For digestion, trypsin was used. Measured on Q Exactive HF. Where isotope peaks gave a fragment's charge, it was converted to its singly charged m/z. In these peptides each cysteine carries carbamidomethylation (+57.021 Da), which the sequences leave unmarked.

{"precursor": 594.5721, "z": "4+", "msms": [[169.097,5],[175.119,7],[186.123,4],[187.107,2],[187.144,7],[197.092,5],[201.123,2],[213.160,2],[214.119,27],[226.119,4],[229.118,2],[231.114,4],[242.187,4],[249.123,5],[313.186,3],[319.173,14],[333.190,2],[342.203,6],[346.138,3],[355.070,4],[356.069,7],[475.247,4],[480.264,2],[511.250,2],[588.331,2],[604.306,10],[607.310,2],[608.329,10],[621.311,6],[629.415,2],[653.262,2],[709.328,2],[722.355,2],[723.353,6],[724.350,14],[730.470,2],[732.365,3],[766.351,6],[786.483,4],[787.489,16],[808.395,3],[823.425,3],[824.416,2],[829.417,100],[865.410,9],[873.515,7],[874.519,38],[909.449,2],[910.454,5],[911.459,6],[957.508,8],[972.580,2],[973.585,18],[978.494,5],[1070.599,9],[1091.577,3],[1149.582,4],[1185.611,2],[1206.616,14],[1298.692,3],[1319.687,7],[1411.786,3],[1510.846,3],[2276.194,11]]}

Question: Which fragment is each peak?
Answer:
175.119 y1
186.123 a3
201.123 int LD-CO
213.160 int LV
214.119 b3
226.119 int PQ
229.118 int LD
242.187 int LK
319.173 y3
342.203 int LLD
511.250 int PQGID
604.306 y6
732.365 y7
829.417 y8
865.410 b9
957.508 y9
1070.599 y10
1185.611 y11
1298.692 y12
1411.786 y13
1510.846 y14
2276.194 y22

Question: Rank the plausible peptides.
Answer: VGGGTENHLVLLDLKPQGIDGSR (near certain)

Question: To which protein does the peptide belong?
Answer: Serine hydroxymethyltransferase (BJF96_g990, A0AA44WR76), residues 393 to 415.

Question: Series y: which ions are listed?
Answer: y1, y3, y6, y7, y8, y9, y10, y11, y12, y13, y14 and y22.